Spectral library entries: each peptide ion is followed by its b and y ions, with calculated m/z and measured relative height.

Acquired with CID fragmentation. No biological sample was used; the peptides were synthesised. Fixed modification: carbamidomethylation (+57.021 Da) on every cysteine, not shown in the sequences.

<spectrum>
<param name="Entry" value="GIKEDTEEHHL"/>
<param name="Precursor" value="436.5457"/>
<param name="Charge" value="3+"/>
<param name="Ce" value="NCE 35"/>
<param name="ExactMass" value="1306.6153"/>
<mass_to_charge>569.2622 428.2504 383.1799 588.7676 543.2773 535.2623 406.2197 269.1608 387.1874 644.3250 664.3049 505.2147 322.6661 268.1348 171.1128 773.3676 132.1019 520.2382 332.6561 203.6135 299.2078 1009.4221 765.3526 1039.4691 272.1423 451.7087 902.4102 880.3795</mass_to_charge>
<h>100 81 47 44 30 25 21 12 11 9 8 7 7 6 5 5 5 5 4 3 3 2 2 1 1 1 1 1</h>
<annotation>"y9²⁺" "b4" "y6²⁺" "b10²⁺" "b5" "y4" "y3" "y2" "b7²⁺" "b6" "y5" "y8²⁺" "b6²⁺" "y4²⁺" "b2" "b7" "y1" "b9²⁺" "y5²⁺" "y3²⁺" "b3" "y8" "y6" "b9" "b5²⁺" "b8²⁺" "b8" "y7"</annotation>
</spectrum>

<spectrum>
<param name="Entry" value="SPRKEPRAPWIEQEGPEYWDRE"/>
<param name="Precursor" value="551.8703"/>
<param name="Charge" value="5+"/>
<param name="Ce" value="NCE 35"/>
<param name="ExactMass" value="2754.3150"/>
<mass_to_charge>605.2678 587.9725 568.9654 384.6692 419.1885 768.3311 525.9512 526.2276 483.2650 303.1375 654.7782 659.8726 440.2508 724.3939 620.3235 720.0045 304.1616 603.3306 510.2909 881.4552 402.5561 590.7489 897.3737 994.4265 994.5029 788.4232 779.7186 851.4846 461.7645 598.3307 284.4997 469.2881 695.3835 299.6690 852.9445 763.0187 449.1905 426.2459 1051.4480 890.1016 185.0921 929.9816 171.1002 341.1932 922.5217 308.1788 1019.5745 868.8812 235.1477 805.7170 210.0979 348.1954 340.5297 200.1151 232.4660 870.0945 1180.4906 1076.0345 917.4076</mass_to_charge>
<h>100 80 79 57 54 54 50 50 31 28 25 23 22 17 13 10 9 9 8 8 8 7 6 6 6 5 5 4 3 3 3 3 2 2 2 2 2 1 1 1 1 1 1 1 1 1 1 1 1 1 1 1 1 1 1 1 1 1 1</h>
<annotation>"y4" "b15³⁺" "b14³⁺" "y5²⁺" "y3" "y5" "b13³⁺" "y8²⁺" "b12³⁺" "y4²⁺" "y10²⁺" "b11²⁺" "b11³⁺" "b12²⁺" "b16³⁺" "y17³⁺" "y2" "b10²⁺" "b9²⁺" "b15²⁺" "b10³⁺" "y9²⁺" "y6" "y7" "b17²⁺" "b13²⁺" "b19³⁺" "b7" "b8²⁺" "b5" "b7³⁺" "b4" "b6" "b5²⁺" "b14²⁺" "y18³⁺" "y6²⁺" "b7²⁺" "y8" "y21³⁺" "b2" "b16²⁺" "b3²⁺" "b3" "b8" "b8³⁺" "b9" "y13²⁺" "b4²⁺" "y19³⁺" "y3²⁺" "b6²⁺" "b9³⁺" "b5³⁺" "b6³⁺" "b21³⁺" "y9" "b18²⁺" "y14²⁺"</annotation>
</spectrum>

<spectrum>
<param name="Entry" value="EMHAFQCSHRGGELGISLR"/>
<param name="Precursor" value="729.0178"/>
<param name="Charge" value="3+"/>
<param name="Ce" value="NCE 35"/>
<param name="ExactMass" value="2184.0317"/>
<mass_to_charge>642.7717 858.9335 894.4521 785.3994 721.3701 451.2587 962.9816 529.3093 658.4246 641.3547 901.5101 398.1493 545.3406 469.1864 671.2824 616.2548 764.3145 488.3191 1028.5018 787.4672 744.3134 904.3440 905.9092 844.4887 375.2350 849.3672 820.8564 1057.6113 949.4252 1128.4349 991.3760 496.1917 1284.5360 1194.6702 288.2030 394.2372 261.0904 235.0968 1398.5790 273.1739 1341.5575</mass_to_charge>
<h>100 85 75 39 28 17 14 9 9 8 7 7 6 5 5 4 4 3 3 2 2 2 2 2 2 2 1 1 1 1 1 1 1 1 1 1 1 1 1 1 1</h>
<annotation>"b10²⁺" "y15²⁺" "y16²⁺" "y14²⁺" "y13²⁺" "y9²⁺" "y17²⁺" "y10²⁺" "y6" "y12²⁺" "y9" "b3" "y5" "b4" "b11²⁺" "b5" "b13²⁺" "y4" "y18²⁺" "y7" "b6" "b7" "b16²⁺" "y8" "y3" "b15²⁺" "b14²⁺" "y10" "b17²⁺" "b9" "b8" "b8²⁺" "b10" "y11" "y2" "y7²⁺" "b2" "b4²⁺" "b12" "y5²⁺" "b11"</annotation>
</spectrum>

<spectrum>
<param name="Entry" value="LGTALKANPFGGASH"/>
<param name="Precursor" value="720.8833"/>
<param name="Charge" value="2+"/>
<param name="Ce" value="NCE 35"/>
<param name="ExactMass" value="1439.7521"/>
<mass_to_charge>857.3900 672.3100 985.4850 769.4567 786.3529 1285.6899 428.1888 655.4138 1198.6578 635.8306 1098.5691 585.3067 1013.5778 456.2816 664.3413 575.2573 343.1976 549.7881 243.1088 584.3766 1070.5994 371.1674 493.2462 1127.6207 429.1987 866.5094 1169.6062 314.1459 599.8326 272.1605 643.3486 564.3140 385.2320 1270.6538 507.2926 433.7584 328.2105 1327.6753</mass_to_charge>
<h>100 97 72 56 46 42 35 32 29 22 22 20 19 18 16 12 11 11 10 10 10 7 7 5 5 4 4 3 3 2 2 1 1 1 1 1 1 1</h>
<annotation>"y9" "y7" "y10" "b8" "y8" "b14" "y5" "b7" "b13" "y13²⁺" "y11" "y12²⁺" "b10" "b5" "y14²⁺" "y6" "b4" "y11²⁺" "y2" "b6" "b11" "y4" "y10²⁺" "b12" "y9²⁺" "b9" "y12" "y3" "b13²⁺" "b3" "b14²⁺" "b12²⁺" "b8²⁺" "y13" "b10²⁺" "b9²⁺" "b7²⁺" "y14"</annotation>
</spectrum>

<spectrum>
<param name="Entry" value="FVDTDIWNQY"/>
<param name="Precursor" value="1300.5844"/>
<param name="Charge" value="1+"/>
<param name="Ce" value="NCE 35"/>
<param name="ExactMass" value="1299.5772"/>
<mass_to_charge>1119.5105 877.4091 610.2620 691.3297 991.4520 578.2457 723.3461 424.1827 939.4207 838.3730 463.2187 1054.4476 1153.5160</mass_to_charge>
<h>100 98 77 75 58 30 19 15 9 9 6 5 3</h>
<annotation>"b9" "b7" "y4" "b6" "b8" "b5" "y5" "y3" "y7" "y6" "b4" "y8" "y9"</annotation>
</spectrum>

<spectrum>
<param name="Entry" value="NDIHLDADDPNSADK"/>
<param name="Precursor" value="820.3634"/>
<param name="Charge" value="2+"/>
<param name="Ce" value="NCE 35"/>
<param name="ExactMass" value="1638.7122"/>
<mass_to_charge>631.3046 1009.4221 1047.4225 705.8284 649.2864 1160.5066 746.3315 593.3042 932.3956 894.3952 480.2201 708.3311 1297.5656 861.3585 779.3682 747.3106 1493.6139 343.1612 763.3419 1378.5869 420.2089 333.1768 1220.5178 1307.5498 654.2786 534.2518 262.1397 1410.6495 689.7971 1106.4749 505.2147 431.1829 390.1878 466.7014 230.0771</mass_to_charge>
<h>100 68 58 48 42 39 27 24 21 20 20 16 14 13 10 7 5 4 4 3 2 2 2 1 1 1 1 1 1 1 1 1 1 1 1</h>
<annotation>"y6" "b9" "y10" "y13²⁺" "y12²⁺" "y11" "y7" "b5" "y9" "b8" "b4" "b6" "y12" "y8" "b7" "b14²⁺" "b14" "b3" "y14²⁺" "b13" "y4" "y3" "b11" "b12" "b12²⁺" "y5" "y2" "y13" "b13²⁺" "b10" "b9²⁺" "y8²⁺" "b7²⁺" "y9²⁺" "b2"</annotation>
</spectrum>

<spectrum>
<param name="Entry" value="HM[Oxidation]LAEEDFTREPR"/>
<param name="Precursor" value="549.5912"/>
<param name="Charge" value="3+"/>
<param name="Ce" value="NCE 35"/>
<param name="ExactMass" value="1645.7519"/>
<mass_to_charge>688.3010 681.8361 272.1717 755.3538 403.2194 625.2940 460.7329 525.2542 842.3349 285.1016 598.2654 727.3079 175.1190 589.7755 469.2228 623.7797 398.1856 658.3631 401.2143 805.4315 989.4033 235.1150 201.1108 364.1576 1090.4509 421.6711 920.4584 279.1613 1249.5808 1049.5011</mass_to_charge>
<h>100 45 45 36 24 10 9 8 7 6 3 3 2 2 1 1 1 1 1 1 1 1 1 1 1 1 1 1 1 1</h>
<annotation>"b11²⁺" "y11²⁺" "y2" "y12²⁺" "y6²⁺" "y10²⁺" "y7²⁺" "y8²⁺" "b7" "b2" "b5" "b6" "y1" "y9²⁺" "b4" "b10²⁺" "b3" "y5" "y3" "y6" "b8" "b4²⁺" "y3²⁺" "b6²⁺" "b9" "b7²⁺" "y7" "y4²⁺" "y10" "y8"</annotation>
</spectrum>

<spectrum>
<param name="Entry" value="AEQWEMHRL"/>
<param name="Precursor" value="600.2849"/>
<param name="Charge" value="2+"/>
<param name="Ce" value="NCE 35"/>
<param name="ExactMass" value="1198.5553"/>
<mass_to_charge>534.7376 556.3024 871.4243 685.3450 500.2451 425.2619 288.2030 329.1456 912.3669 999.4829 564.7664 644.2675 515.2249 201.0870 775.3079 436.2158 343.1761 278.6548 1068.4680</mass_to_charge>
<h>100 82 73 67 53 52 31 19 19 17 16 14 13 10 8 4 1 1 1</h>
<annotation>"b8²⁺" "y4" "y6" "y5" "y7²⁺" "y3" "y2" "b3" "b7" "y7" "y8²⁺" "b5" "b4" "b2" "b6" "y6²⁺" "y5²⁺" "y4²⁺" "b8"</annotation>
</spectrum>

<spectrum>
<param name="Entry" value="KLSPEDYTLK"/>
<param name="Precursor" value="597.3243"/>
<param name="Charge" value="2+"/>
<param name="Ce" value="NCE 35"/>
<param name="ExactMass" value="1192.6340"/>
<mass_to_charge>952.4622 1065.5463 865.4302 524.2715 524.3079 670.3406 1047.5356 242.1863 934.4517 329.2183 639.3348 433.2187 476.7347 260.1969 555.3137 361.2445 768.3774 833.4039 467.7295 533.2768 426.2711 417.2056</mass_to_charge>
<h>100 55 55 50 50 41 23 17 16 9 7 7 6 4 4 3 3 2 2 2 1 1</h>
<annotation>"y8" "y9" "y7" "b9²⁺" "y4" "b6" "b9" "b2" "b8" "b3" "y5" "y7²⁺" "y8²⁺" "y2" "b5" "y3" "y6" "b7" "b8²⁺" "y9²⁺" "b4" "b7²⁺"</annotation>
</spectrum>

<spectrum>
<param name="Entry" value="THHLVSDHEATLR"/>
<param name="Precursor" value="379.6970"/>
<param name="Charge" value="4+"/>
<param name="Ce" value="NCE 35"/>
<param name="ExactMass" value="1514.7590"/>
<mass_to_charge>464.7278 352.8334 460.2878 472.2444 514.2620 281.1436 294.6663 295.1689 389.2507 309.8192 310.1543 464.2252 489.2568 239.1139 589.3304 363.6983 175.1190 426.5581 570.8040 288.2030 421.2118 395.6957 245.1321 790.3842 195.1290 338.1823 528.7465 188.5900 410.1950 639.3335 671.3309 614.7889 588.3253 726.3893 264.1329 447.8897 675.3573 564.2651 376.1728 927.4431 841.4163 928.4483</mass_to_charge>
<h>100 47 35 34 33 28 21 21 18 17 17 16 14 13 13 12 11 9 7 7 6 5 4 3 3 2 2 2 1 1 1 1 1 1 1 1 1 1 1 1 1 1</h>
<annotation>"y8²⁺" "b9³⁺" "y4" "y12³⁺" "y9²⁺" "y7³⁺" "b5²⁺" "y5²⁺" "y3" "b8³⁺" "y8³⁺" "b8²⁺" "b4" "b2" "y5" "y6²⁺" "y1" "y11³⁺" "y10²⁺" "y2" "y7²⁺" "b7²⁺" "b4²⁺" "b7" "y3²⁺" "b6²⁺" "b9²⁺" "b3²⁺" "b11³⁺" "y11²⁺" "b12²⁺" "b11²⁺" "b5" "y6" "b7³⁺" "b12³⁺" "b6" "b10²⁺" "b3" "b8" "y7" "y8"</annotation>
</spectrum>